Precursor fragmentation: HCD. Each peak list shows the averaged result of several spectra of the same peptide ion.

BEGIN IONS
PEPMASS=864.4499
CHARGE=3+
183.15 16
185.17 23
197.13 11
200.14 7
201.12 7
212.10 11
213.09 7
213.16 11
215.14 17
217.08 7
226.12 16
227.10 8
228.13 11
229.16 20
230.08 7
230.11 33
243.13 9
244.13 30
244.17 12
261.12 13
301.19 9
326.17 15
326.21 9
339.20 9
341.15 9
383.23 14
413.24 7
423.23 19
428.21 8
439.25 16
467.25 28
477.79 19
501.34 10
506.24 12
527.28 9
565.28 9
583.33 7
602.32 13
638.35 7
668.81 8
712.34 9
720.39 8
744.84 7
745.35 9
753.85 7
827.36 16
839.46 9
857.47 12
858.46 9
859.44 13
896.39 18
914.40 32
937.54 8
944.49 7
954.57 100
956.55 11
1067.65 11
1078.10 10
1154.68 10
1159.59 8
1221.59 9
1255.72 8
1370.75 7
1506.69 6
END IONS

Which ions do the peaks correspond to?
501.34  y5
954.57  y9
477.79  y9²⁺
1067.65  y10 +L
1154.68  y11 +S
1255.72  y12 +T
1370.75  y13 +D
839.46  y16²⁺ +PPL
243.13  b2 +IE
565.28  b5 +HGQ
712.34  b6 +F
827.36  b7 +D
914.40  b8 +S
506.24  b9²⁺ +P
1221.59  b11 +PL
668.81  b12²⁺ +D
200.14  y2-H2O
201.12  y2-NH3
937.54  y9-NH3
896.39  b8-H2O
1506.69  b14-H2O
753.85  b14-H2O²⁺
215.14  a2
858.46  precursor-H2O³⁺
212.10  PN internal
217.08  DT internal
326.17  PLD internal
341.15  PNE internal
413.24  ELGL internal
423.23  PPLD internal

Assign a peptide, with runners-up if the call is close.
IEHGQFDSPPLDTSLPNELGLLAK (secure)

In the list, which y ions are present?
y5, y9, y10, y11, y12, y13 and y16.

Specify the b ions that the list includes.
b2, b5, b6, b7, b8, b9, b11 and b12.